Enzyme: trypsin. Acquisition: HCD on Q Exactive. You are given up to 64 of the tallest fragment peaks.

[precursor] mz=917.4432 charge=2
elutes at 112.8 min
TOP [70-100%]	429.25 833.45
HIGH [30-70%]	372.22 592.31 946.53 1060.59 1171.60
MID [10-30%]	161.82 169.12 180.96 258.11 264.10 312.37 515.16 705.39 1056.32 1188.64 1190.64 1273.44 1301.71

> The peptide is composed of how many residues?
17 amino acid residues.

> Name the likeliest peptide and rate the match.
AGEC[+57.0215]DLQNLGAIYGPQK, probability 0.99

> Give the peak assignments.
372.22 -> y3; 429.25 -> y4; 592.31 -> y5; 705.39 -> y6; 833.45 -> y8; 946.53 -> y9; 1060.59 -> y10; 1188.64 -> y11; 1301.71 -> y12; 258.11 -> b3; 1171.60 -> y11-NH3

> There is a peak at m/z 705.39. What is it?
Ion y6 is the peak at m/z 705.39: the last 6 residues (IYGPQK), charge 1+.

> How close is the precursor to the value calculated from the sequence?
From the calculated m/z, 917.4436, an error of -0.5 ppm follows.

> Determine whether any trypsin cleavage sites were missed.
No, none.

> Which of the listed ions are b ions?
b3.